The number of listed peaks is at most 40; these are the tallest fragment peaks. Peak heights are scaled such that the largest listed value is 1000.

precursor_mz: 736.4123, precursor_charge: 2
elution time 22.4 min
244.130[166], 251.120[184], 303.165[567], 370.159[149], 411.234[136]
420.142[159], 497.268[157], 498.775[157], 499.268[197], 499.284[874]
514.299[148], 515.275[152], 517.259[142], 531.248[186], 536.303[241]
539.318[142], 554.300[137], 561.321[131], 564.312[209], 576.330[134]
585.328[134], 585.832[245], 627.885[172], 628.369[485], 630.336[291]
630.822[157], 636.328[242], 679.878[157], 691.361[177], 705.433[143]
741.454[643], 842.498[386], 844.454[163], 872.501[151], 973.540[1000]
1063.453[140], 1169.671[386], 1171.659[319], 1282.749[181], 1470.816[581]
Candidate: KIDSALLTMPVIGN [very strong, 99%]
Modifications: none
Error: -1.1 ppm
Explained intensity: 53%
Backbone bonds with an ion: 7 of 13
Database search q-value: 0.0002
Protein match: Type II secretion system protein (Amuc_1584, B2ULL7)
Residues: 268-281
Precursor neutral mass: 1470.810 Da
Peptide ends: one end was not made by the enzyme
Order not fixed by the main ion series: K1-A5, P10-V11, G13-N14
Labelled peaks:
| m/z | ion |
|---|---|
| 973.540 | b(9) |
| 499.284 | y(5) |
| 741.454 | b(7) |
| 303.165 | y(3) |
| 628.369 | b(6) |
| 842.498 | b(8) |
| 1169.671 | b(11) |
| 630.336 | y(6) |
| 1282.749 | b(12) |
| 844.454 | y(8) |
| 497.268 | b(5)-H2O |
| 515.275 | b(5) |
| 576.330 | b(11)-H2O^2+ |
| 585.328 | b(11)^2+ |

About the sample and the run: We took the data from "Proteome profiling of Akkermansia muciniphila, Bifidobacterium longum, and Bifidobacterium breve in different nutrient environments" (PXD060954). The sample derives from Akkermansia muciniphila ATCC BAA-835. Protease: trypsin. The mass spectrometer used for acquisition was timsTOF Pro.